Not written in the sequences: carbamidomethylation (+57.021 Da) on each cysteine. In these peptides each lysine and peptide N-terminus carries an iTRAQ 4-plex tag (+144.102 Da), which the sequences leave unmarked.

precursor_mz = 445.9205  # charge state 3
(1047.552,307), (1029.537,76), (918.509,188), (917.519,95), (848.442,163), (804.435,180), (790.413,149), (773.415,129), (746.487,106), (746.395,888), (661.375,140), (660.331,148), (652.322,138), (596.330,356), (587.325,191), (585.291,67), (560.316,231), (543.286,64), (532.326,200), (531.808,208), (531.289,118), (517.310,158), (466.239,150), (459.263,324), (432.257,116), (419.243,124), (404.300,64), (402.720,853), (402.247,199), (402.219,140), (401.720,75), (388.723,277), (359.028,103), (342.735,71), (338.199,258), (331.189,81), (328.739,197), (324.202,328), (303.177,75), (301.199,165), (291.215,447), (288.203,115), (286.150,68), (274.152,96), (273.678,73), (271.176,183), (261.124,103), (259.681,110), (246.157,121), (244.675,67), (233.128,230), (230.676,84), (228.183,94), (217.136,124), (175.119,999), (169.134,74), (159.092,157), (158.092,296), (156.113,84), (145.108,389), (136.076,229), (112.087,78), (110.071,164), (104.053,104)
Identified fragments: 175.12 [y1], 288.20 [y2], 419.24 [y3], 532.33 [y4], 661.38 [y5], 331.19 [y5++], 790.41 [y6], 531.81 [y7++], 274.15 [b1], 273.68 [b2++], 338.20 [b3++], 804.44 [b4], 402.72 [b4++], 917.52 [b5], 459.26 [b5++], 158.09 [y1-NH3], 271.18 [y2-NH3], 402.22 [y3-NH3], 246.16 [a1], 531.29 [int KEE], 104.05 [imm(M)], 112.09 [imm(R-NH3)], 145.11 [tag ion]
Best hit: EKEELMLR - high
Chemical formula: C52[13C]6H102N14[15N]2O17S; Calculated monoisotopic mass: 1334.7472 Da; Mass error: -5.6 ppm; Explained intensity: 43%; Backbone bonds with an ion: 7 of 7; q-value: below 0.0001; Neutral mass: 1334.740 Da

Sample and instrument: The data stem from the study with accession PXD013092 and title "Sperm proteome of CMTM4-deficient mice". The sample analysed here came from Mus musculus. Sample details: material: sperm; itraq mix: Cmtm4 knockout and wild type. Protease for the digest: trypsin. Data acquired on Q Exactive.